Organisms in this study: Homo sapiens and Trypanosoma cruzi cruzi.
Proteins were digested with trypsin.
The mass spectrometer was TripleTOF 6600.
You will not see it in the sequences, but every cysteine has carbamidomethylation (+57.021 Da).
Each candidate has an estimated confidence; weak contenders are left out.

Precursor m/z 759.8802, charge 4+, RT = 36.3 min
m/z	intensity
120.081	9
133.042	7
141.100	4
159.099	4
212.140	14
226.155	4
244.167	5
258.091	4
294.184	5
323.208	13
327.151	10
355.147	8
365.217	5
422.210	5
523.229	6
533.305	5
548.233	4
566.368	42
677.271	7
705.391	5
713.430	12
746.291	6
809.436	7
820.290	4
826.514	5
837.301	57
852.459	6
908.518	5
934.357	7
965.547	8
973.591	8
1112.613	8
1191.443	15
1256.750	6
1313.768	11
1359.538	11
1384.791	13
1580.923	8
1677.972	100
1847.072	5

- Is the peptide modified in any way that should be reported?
  No, none to report.

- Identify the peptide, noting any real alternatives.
  KCCVECPPCPAPPVAGPSVFLFPPKPK 99%

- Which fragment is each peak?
  120.08: imm F
133.04: imm C(cam)
226.16: y2-H2O
244.17: y2
258.09: int CP
323.21: int PPK
355.15: int CPP
365.22: int APPV
533.31: int PAPPVA
548.23: b4
566.37: y5
677.27: b5
713.43: y6
820.29: b6-NH3
826.51: y7
837.30: b6
934.36: b7
973.59: y8
1191.44: b9
1256.75: y11
1313.77: y12
1359.54: b11
1384.79: y13
1580.92: y15
1677.97: y16